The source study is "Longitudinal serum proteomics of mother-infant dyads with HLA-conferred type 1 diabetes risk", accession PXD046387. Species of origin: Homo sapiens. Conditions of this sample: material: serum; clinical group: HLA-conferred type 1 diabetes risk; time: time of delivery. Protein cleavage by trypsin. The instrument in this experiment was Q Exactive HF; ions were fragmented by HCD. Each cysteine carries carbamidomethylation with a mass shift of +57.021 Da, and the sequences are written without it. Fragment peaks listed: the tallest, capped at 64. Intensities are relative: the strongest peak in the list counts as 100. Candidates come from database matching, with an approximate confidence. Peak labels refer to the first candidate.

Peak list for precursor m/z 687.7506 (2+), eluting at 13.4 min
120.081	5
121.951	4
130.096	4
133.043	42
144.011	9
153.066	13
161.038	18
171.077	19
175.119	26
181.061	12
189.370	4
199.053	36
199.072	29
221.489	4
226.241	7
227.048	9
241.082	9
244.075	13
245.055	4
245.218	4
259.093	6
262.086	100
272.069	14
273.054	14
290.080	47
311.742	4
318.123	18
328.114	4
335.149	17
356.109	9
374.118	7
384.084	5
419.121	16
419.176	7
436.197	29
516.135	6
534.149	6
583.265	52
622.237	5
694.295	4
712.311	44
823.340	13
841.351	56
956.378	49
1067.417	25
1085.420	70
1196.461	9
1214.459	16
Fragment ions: {"175.119": "y1", "335.149": "y2", "436.197": "y3", "583.265": "y4", "712.311": "y5", "841.351": "y6", "956.378": "y7", "1085.420": "y8", "1214.459": "y9", "290.080": "b2", "419.121": "b3", "534.149": "b4", "318.123": "y2-NH3", "694.295": "y5-H2O", "823.340": "y6-H2O", "1067.417": "y8-H2O", "1196.461": "y9-H2O", "272.069": "b2-H2O", "516.135": "b4-H2O", "133.043": "a1", "262.086": "a2", "241.082": "internal EE-H2O", "259.093": "internal EE", "356.109": "internal EED-H2O", "374.118": "internal EED", "120.081": "Imm-F"}
Proposed peptides: {"CEEDEEFTCR": "99%"}
PTMs: only the fixed ones; Calculated mass: 1373.4864 Da; Error: +0.2 ppm; Cleavages seen: 9 of 9; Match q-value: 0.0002; Protein match: Plasminogen (PLG, P00747); Protein positions: 53-62; Protein's organism: Homo sapiens